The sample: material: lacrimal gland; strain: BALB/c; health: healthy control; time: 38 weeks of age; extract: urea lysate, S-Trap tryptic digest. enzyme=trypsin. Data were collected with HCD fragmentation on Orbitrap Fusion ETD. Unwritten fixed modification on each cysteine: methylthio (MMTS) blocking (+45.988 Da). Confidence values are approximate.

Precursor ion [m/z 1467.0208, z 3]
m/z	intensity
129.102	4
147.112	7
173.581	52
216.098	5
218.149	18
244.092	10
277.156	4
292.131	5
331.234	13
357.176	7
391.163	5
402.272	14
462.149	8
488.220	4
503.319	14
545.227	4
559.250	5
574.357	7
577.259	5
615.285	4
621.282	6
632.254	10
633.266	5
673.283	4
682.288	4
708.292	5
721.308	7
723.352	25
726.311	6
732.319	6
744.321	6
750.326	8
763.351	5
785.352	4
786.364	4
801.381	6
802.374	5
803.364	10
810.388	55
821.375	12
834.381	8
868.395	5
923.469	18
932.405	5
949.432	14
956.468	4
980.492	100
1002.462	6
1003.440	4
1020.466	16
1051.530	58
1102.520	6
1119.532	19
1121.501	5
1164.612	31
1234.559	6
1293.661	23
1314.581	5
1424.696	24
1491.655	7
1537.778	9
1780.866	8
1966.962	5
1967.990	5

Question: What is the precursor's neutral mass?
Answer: 4398.041 Da, where the mass equals 3 times (m/z − 1.00728).

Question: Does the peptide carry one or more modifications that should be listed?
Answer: No.

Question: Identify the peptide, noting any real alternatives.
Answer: YLSQEEAQAVDQELFNEYQFSVDQLMELAGLSCATAIAK
Certainty: high, 99%

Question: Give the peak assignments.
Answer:
147.112 → y1
218.149 → y2
331.234 → y3
402.272 → y4
503.319 → y5
574.357 → y6
723.352 → y7
810.388 → y8
923.469 → y9
980.492 → y10
1051.530 → y11
1164.612 → y12
1293.661 → y13
1424.696 → y14
1537.778 → y15
1780.866 → y17
1966.962 → y19
277.156 → b2
621.282 → b5
750.326 → b6
821.375 → b7
949.432 → b8
1020.466 → b9
1119.532 → b10
1234.559 → b11
1491.655 → b13
129.102 → y1-H2O
732.319 → b6-H2O
803.364 → b7-H2O
932.405 → b8-NH3
1002.462 → b9-H2O
1003.440 → b9-NH3
216.098 → int. SQ
244.092 → int. DQ
292.131 → int. YQ
357.176 → int. DQL
391.163 → int. FNE
488.220 → int. DQLM

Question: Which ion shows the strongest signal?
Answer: The peak at m/z 980.492 is y10: the last 10 residues (GLSCATAIAK), charge 1+.

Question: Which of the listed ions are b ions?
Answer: b2, b5, b6, b7, b8, b9, b10, b11 and b13.

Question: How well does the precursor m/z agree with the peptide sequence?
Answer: By calculation the m/z is 1467.0200, which means an error of +0.5 ppm.